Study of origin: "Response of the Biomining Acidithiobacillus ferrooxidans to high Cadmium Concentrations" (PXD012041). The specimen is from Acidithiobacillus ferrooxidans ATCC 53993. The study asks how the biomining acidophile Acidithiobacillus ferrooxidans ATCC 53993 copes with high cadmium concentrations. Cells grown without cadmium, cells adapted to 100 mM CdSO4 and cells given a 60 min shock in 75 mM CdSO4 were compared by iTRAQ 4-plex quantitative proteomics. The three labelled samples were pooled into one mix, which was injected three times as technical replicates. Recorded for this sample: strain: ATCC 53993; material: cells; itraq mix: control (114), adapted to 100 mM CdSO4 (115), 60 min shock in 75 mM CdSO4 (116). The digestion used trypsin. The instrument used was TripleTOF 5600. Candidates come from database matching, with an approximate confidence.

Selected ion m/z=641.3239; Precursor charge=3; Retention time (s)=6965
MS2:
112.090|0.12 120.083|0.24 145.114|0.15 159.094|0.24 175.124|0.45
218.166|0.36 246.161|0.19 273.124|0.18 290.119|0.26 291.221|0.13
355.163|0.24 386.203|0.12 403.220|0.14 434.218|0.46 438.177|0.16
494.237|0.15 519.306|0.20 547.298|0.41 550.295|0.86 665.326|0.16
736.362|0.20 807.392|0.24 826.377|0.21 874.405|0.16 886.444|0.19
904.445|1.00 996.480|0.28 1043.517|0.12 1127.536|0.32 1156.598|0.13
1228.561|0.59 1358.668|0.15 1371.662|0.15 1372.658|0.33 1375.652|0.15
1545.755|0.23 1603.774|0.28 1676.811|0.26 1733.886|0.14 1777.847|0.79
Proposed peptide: [+144.1021]-TMGIWERPAADFLDR
Assignment confidence: confident, 99%
Alternatives: none
PTMs: an iTRAQ 4-plex tag on the N-terminus
Molecular formula: C83[13C]3H132N23[15N]O24S
Error: -7.2 ppm
Explained intensity: 58%
Bond coverage: 10 of 14
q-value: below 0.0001
Neutral mass: 1920.950 Da
Order taken from the database: W5-R7, L13-R15
Fragment annotation:
mz,ion
120.083,immonium F
159.094,immonium W
218.166,a1
246.161,b1
273.124,y2-NH3
386.203,y3-NH3
403.220,y3
434.218,b3
519.306,a4
547.298,b4
550.295,y4
665.326,y5
736.362,y6
807.392,y7
886.444,y8-H2O
904.445,y8
1043.517,y9-NH3
1358.668,y11-NH3
1372.658,b11
1375.652,y11
1545.755,y13
1676.811,y14